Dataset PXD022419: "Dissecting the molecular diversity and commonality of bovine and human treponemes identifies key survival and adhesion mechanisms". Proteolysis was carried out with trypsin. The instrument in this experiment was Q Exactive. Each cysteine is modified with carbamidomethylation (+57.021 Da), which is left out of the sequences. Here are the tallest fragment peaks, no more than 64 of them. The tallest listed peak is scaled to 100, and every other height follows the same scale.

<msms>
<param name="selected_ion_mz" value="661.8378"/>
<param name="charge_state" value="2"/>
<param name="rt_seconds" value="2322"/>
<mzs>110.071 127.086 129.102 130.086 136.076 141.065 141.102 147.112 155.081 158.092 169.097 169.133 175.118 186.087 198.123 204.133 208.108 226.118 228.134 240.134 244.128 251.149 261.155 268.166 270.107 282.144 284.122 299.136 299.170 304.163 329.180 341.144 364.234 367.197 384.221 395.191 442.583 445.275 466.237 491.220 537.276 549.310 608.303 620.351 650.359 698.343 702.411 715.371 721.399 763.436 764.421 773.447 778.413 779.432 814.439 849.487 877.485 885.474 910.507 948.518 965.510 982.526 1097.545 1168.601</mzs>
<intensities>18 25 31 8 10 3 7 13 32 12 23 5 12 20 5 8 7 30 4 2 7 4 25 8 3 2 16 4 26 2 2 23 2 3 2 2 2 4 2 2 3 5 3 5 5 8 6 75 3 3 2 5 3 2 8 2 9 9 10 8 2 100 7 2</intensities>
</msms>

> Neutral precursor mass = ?
Neutral mass: 1321.661 Da; formula: (m/z − 1.00728) × 2.

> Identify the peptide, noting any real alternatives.
  GPADPAVPSNIER (99%)

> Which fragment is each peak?
- y1, 175.12
- y2, 304.16
- y6, 715.37
- y7, 814.44
- y8, 885.47
- y9, 982.53
- y10, 1097.55
- y11, 1168.60
- b2, 155.08
- b3, 226.12
- b4, 341.14
- b7, 608.30
- y1-NH3, 158.09
- y6-NH3, 698.34
- y9-NH3, 965.51
- b3-H2O, 208.11
- b6-H2O, 491.22
- a2, 127.09
- a3, 198.12
- int(PA-CO), 141.10
- int(PA), 169.10
- int(NI), 228.13
- int(PAV), 268.17
- int(PAD), 284.12
- int(PSN), 299.14
Probable co-eluting peptide: NALLHATGVAINK [z=2] - y1 147.11, b2 186.09, y2 261.16, b3 299.17, y4 445.28, b5 549.31, b6 620.35, y7 702.41, b7 721.40, y8 773.45, b8 778.41, b9 877.49, y9 910.51, b10 948.52